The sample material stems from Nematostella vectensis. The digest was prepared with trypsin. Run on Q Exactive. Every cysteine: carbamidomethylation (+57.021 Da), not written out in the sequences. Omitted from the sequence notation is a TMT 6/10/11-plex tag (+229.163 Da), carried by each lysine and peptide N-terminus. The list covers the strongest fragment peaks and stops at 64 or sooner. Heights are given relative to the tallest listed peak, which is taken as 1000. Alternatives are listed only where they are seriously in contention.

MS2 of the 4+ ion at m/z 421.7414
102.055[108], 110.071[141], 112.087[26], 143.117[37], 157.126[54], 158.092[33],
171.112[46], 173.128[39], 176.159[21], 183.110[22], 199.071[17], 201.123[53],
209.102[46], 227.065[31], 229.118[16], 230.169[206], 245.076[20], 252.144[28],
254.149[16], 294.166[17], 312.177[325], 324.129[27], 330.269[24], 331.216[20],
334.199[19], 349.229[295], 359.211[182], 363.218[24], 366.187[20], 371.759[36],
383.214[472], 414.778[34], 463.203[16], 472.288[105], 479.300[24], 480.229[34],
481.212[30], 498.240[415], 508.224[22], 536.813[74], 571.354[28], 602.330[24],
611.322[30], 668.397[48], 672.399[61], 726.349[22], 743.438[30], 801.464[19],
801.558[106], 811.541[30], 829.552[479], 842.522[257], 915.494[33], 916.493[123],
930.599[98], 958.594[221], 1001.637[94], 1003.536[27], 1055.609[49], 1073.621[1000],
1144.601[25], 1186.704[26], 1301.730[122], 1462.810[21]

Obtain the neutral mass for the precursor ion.
Neutral mass: 1682.936 Da; formula: (m/z − 1.00728) × 4.

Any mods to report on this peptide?
Modifications to report: none.

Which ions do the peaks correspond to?
312.18 is y_2 +HR, 383.21 is y_3 +A, 498.24 is y_4 +D, 611.32 is y_5 +I, 726.35 is y_6 +D, 359.21 is b_1 +E, 829.55 is b_3 +LK, 958.59 is b_4 +E, 1073.62 is b_5 +D, 1186.70 is b_6 +I, 1301.73 is b_7 +D, 158.09 is y_1-NH3, 294.17 is y_2-H2O, 366.19 is y_3-NH3, 480.23 is y_4-H2O, 481.21 is y_4-NH3, 811.54 is b_3-H2O, 1055.61 is b_5-H2O, 331.22 is a_1, 801.56 is a_3, 930.60 is a_4, 201.12 is internal DI-CO, 209.10 is internal AH, 227.07 is internal ED-H2O, 229.12 is internal DI, 245.08 is internal ED, 324.13 is internal DAH, 602.33 is internal KED, 102.06 is Imm-E, 110.07 is Imm-H, 112.09 is Imm-R-NH3, 230.17 is whole tag

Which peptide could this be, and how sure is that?
ELKEDIDAHR
Estimated probability: 0.99
Close rivals: none